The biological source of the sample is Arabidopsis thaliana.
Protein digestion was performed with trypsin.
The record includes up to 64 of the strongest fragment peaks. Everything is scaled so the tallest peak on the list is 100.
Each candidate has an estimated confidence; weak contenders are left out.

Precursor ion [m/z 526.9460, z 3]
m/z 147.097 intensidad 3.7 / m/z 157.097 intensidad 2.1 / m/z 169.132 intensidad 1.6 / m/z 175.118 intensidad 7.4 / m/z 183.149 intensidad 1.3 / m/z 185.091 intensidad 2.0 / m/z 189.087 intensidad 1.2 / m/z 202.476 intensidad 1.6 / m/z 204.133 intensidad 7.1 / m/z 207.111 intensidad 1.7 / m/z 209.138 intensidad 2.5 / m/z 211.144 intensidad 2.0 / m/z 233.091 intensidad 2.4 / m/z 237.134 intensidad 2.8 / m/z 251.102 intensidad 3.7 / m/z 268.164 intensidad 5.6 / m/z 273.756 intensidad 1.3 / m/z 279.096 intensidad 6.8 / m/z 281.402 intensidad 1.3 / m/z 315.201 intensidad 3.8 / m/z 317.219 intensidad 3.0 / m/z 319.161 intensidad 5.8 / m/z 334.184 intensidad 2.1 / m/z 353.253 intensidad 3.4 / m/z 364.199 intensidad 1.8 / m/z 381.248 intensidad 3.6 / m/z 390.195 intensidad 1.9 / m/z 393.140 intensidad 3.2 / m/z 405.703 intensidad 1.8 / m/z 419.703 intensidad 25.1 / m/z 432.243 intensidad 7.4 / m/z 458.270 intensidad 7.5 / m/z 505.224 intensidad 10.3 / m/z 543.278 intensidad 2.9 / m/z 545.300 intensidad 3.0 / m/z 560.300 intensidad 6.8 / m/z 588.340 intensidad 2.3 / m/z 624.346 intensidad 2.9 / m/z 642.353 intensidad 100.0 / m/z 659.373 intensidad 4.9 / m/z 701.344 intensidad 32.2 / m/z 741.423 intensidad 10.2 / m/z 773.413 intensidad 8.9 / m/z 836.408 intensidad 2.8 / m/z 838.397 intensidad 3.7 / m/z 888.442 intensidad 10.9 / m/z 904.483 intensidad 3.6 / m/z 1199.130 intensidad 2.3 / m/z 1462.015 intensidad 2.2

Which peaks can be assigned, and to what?
y1 +R	175.118
y4 +PVS	458.270
y5 +S	545.300
y6 +P	642.353
y7 +V	741.423
y12²⁺	659.373
b4	390.195
b5 +D	505.224
b7 +PV	701.344
b8 +H	838.397
b8²⁺	419.703
y6-H2O	624.346
int PS-CO	157.097
int PS	185.091
int VH-CO	209.138
int VH	237.134
int PVH	334.184

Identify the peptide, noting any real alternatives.
1. SSSKDPVHVPSPVSR [99%]

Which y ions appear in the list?
y1, y4, y5, y6, y7 and y12.

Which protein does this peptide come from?
GBF-interacting protein 1 N-terminal domain-containing protein (Q9LVK1), residues 236 to 250 (shared; other genes: 3).

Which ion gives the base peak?
The signal at m/z 642.353 is annotated y6: the last 6 residues (PSPVSR), charge 1+.